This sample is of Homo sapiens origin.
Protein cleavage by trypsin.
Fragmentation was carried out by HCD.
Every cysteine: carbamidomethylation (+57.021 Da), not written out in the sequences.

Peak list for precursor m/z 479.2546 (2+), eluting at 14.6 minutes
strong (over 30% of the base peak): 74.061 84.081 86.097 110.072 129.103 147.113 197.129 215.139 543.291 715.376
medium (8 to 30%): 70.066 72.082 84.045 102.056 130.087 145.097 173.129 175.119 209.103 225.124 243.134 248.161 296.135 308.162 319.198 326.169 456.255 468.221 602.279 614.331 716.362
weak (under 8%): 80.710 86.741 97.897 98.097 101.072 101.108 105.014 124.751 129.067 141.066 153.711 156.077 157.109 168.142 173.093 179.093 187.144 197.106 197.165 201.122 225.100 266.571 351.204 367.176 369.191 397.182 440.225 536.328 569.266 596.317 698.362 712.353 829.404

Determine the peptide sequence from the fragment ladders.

Precursor: m/z 479.2546; charge: 2+; neutral mass: 956.495 Da.

y-ion ladder, read starting at the C-terminus, from H2O plus a proton (19.018):
y1 147.113: +128.095 = K
y2 248.161: +101.048 = T
y3 319.198: +71.037 = A
y4 456.255: +137.057 = H
y5 543.291: +87.036 = S
y6 614.331: +71.040 = A
y7 715.376: +101.045 = T
From the end of the y ladder to the whole peptide (MH+): 242.13 = tentatively E + L/I, or K + N, order unknown

The steps fix [242.13]TASHATK, where a mass stands for residues that they leave open.

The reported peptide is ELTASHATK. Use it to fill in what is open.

EL accounts for the 242.13 gap (calc. 242.127).
Total: 956.493 Da calculated, 956.495 Da from the precursor.

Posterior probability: 99%
Annotated peaks: y1 at 147.113, y2 at 248.161, y3 at 319.198, y4 at 456.255, y5 at 543.291, y6 at 614.331, y7 at 715.376, b2 at 243.134, y1-H2O at 129.103, y1-NH3 at 130.087, y6-H2O at 596.317, b2-H2O at 225.124, b3-H2O at 326.169, a1 at 102.056, a2 at 215.139, int TA-CO at 145.097, int TA at 173.093, int HA at 209.103, int SH at 225.100, int ASH at 296.135, int ASHA at 367.176, int TASH at 397.182, imm(T) at 74.061, imm(E-H2O) at 84.045, imm(K-NH3) at 84.081, imm(L/I) at 86.097, imm(K) at 101.108, imm(H) at 110.072